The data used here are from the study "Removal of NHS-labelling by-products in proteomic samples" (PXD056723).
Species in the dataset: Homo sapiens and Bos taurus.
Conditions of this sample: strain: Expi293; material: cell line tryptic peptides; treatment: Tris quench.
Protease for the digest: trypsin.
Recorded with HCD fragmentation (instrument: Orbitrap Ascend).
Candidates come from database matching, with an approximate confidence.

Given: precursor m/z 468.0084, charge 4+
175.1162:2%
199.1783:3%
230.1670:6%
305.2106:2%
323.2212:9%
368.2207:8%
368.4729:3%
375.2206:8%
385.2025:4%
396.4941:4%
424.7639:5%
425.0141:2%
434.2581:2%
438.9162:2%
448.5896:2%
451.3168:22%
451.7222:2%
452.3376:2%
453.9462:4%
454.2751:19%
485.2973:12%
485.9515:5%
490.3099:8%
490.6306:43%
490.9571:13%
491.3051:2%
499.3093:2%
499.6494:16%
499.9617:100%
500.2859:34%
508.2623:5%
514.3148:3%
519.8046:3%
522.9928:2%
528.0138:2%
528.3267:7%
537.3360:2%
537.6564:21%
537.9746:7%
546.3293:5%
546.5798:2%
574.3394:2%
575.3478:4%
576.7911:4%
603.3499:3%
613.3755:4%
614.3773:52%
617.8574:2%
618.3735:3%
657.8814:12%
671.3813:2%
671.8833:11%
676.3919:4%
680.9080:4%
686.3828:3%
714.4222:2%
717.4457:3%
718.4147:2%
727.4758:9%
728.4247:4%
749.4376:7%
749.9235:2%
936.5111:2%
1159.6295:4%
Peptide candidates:
  [+304.2071]-EIAVHIGDRDNAVR: high
Chemical formula: C73[13C]7H134N24[15N]2O25
Monoisotopic mass: 1868.0189 Da
Precursor error: -7.7 ppm
Backbone bonds with an ion: 6 of 13
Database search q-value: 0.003
Species: Homo sapiens
Observed mass: 1868.004 Da
Order taken from the database: I2-A3, G7-V13
Labelled peaks:
- y9^2, 508.26
- y10^2, 576.79
- b3, 618.37
- b4, 717.45
- whole tag, 305.21
- b1, 434.26
- y1, 175.12
- y8^2, 451.72